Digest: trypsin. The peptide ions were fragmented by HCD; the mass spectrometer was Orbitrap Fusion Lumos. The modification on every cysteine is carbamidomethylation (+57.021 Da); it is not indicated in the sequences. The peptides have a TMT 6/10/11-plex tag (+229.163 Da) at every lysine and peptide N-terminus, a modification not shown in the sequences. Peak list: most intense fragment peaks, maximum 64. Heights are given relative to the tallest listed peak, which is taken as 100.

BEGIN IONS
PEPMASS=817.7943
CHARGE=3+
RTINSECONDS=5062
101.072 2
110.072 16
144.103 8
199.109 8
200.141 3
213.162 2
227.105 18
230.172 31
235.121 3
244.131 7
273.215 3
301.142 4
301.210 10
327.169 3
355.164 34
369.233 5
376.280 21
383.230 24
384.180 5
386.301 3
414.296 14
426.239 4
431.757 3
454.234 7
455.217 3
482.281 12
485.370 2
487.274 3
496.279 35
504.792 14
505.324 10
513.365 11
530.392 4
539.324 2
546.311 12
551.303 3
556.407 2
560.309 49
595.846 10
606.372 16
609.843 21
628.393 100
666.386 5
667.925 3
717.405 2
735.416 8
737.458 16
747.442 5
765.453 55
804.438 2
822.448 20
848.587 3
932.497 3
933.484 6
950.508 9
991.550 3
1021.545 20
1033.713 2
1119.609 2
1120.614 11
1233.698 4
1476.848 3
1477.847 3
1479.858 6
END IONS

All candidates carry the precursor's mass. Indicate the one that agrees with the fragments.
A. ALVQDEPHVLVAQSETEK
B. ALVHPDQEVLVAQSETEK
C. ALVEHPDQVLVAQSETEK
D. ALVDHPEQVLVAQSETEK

Candidate D. Match counts for b and y ions: 16 for A, 17 for B, 18 for C and 22 for D.

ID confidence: 99%
Annotated peaks: 376.28 is y1, 505.32 is y2, 606.37 is y3, 735.42 is y4, 822.45 is y5, 950.51 is y6, 1021.55 is y7, 1120.61 is y8, 1233.70 is y9, 301.21 is b1, 414.30 is b2, 513.37 is b3, 628.39 is b4, 765.45 is b5, 383.23 is b5^2+, 431.76 is b6^2+, 991.55 is b7, 496.28 is b7^2+, 1119.61 is b8, 560.31 is b8^2+, 609.84 is b9^2+, 666.39 is b10^2+, 717.41 is y4-H2O, 804.44 is y5-H2O, 932.50 is y6-H2O, 933.48 is y6-NH3, 747.44 is b5-H2O, 487.27 is b7-H2O^2+, 551.30 is b8-H2O^2+, 273.22 is a1, 386.30 is a2, 485.37 is a3, 737.46 is a5, 199.11 is internal-PE-CO, 213.16 is internal-LV, 227.11 is internal-PE, 235.12 is internal-HP, 355.16 is internal-PEQ, 454.23 is internal-PEQV, 101.07 is imm Q, 110.07 is imm H, 230.17 is tag ion